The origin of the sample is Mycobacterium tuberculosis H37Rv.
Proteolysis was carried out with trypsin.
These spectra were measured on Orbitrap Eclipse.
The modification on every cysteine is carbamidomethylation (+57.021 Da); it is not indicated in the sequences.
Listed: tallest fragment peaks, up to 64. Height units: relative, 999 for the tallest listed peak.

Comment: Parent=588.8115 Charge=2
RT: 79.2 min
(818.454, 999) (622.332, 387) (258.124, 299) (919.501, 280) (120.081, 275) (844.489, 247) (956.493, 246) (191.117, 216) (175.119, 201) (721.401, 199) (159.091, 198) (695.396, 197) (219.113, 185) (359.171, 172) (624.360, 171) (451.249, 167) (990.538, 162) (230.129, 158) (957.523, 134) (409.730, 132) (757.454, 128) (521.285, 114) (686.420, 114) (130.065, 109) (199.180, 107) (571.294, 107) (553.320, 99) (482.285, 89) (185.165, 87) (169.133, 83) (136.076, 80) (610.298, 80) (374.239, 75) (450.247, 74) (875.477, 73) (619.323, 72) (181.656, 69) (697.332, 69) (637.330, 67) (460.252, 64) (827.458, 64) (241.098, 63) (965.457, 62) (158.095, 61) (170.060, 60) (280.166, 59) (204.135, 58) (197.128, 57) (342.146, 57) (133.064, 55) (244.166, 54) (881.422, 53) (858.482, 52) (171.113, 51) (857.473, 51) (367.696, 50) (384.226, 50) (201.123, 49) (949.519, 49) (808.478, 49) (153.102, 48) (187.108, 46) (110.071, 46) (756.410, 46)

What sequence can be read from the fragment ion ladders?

For the precursor at m/z 588.8115 in charge state 2+, the neutral mass is 1175.608 Da.

Beginning at water plus a proton (19.018), read the y ions from the C-terminus:
y1 175.119: +156.101 = R
y3 450.247: +275.128 = a gap that fits F + Q, or K + M(+15.99) (order open)
y4 521.285: +71.038 = A
y5 622.332: +101.047 = T
y6 721.401: +99.069 = V
y7 818.454: +97.053 = P
y8 919.501: +101.047 = T
y9 990.538: +71.037 = A
Taking the last y ion from MH+ leaves 186.08 = W

b series, N-terminal residue first, counted from a proton (1.007):
b2 258.124: +257.117 = a gap that fits A + W, or E + Q (order open)
b3 359.171: +101.047 = T

Partial sequence: WATPVTA[275.128 Da]R.

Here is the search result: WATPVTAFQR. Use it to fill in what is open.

FQ weighs 275.127, for the gap of 275.128.
Its calculated mass is 1175.609 Da, and the precursor gives 1175.608.

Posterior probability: 99%
Ion assignments:
- 120.081: F immonium
- 158.095: y1-NH3
- 159.091: W immonium
- 169.133: int PV-CO
- 175.119: y1
- 191.117: int AF-CO
- 197.128: int PV
- 201.123: int VT
- 219.113: int AF
- 230.129: a2
- 258.124: b2
- 359.171: b3
- 409.730: y7^2
- 450.247: y3
- 451.249: y8-H2O^2
- 460.252: y8^2
- 521.285: y4
- 622.332: y5
- 721.401: y6
- 818.454: y7
- 919.501: y8
- 990.538: y9
Looks chimeric with: FRPQAVGAELAAAGLHR (3+, m/z 588.66): y4 482.285, y5 553.320, y6 624.360, y7 695.396, y8 808.478, b8 827.458, b9 956.493